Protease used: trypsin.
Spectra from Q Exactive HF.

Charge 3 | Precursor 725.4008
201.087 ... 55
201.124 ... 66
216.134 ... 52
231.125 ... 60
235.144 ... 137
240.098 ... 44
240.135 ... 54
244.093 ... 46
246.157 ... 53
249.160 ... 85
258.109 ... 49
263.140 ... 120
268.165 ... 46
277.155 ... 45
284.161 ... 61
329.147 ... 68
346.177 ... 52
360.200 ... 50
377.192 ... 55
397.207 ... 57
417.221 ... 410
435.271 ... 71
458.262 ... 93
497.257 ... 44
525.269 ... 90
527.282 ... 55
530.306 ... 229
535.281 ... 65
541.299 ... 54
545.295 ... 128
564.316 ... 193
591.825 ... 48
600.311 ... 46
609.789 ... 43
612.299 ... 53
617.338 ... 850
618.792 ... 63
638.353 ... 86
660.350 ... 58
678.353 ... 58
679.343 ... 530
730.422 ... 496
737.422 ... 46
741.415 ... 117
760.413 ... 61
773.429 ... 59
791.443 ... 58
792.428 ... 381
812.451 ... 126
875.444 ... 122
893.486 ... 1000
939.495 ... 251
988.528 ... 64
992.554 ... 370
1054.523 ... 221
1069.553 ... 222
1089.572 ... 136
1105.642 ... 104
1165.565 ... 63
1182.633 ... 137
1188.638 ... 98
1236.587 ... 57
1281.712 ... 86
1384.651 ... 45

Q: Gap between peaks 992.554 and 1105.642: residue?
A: The difference is 113.088, which corresponds to leucine or isoleucine (L/I), residue mass 113.084.

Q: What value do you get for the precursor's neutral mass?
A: It is 2173.181 Da, since (m/z − 1.00728) × 3 gives that value.

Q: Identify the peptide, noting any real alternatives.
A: SKELSPVAEQLVYLSLGNAR
Confidence in the match: 99%
Alternatives: -

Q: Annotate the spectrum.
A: 201.087 [internal AE], 201.124 [internal LS], 216.134 [b2], 235.144 [internal VY-CO], 240.098 [internal EQ-H2O], 246.157 [y2], 249.160 [internal YL-CO], 258.109 [internal EQ], 263.140 [internal VY], 268.165 [internal PVA], 277.155 [internal YL], 284.161 [internal SPV], 329.147 [internal AEQ], 360.200 [y3], 397.207 [internal PVAE], 417.221 [y4], 458.262 [b4], 525.269 [internal PVAEQ], 527.282 [b5-H2O], 530.306 [y5], 535.281 [b10^2], 545.295 [b5], 591.825 [b11^2], 600.311 [y6-NH3], 617.338 [y6], 638.353 [internal PVAEQL], 730.422 [y7], 741.415 [b7], 812.451 [b8], 893.486 [y8], 992.554 [y9], 1069.553 [b10], 1105.642 [y10], 1182.633 [b11], 1281.712 [b12]
Probable second peptide in the scan: EKHPSVLSDQDFIDEFLR, charge 3, m/z 725.70; its peaks: 435.271 [y3], 564.316 [y4], 679.343 [y5], 791.443 [b7], 792.428 [y6], 939.495 [y7], 1054.523 [y8], 1236.587 [b11]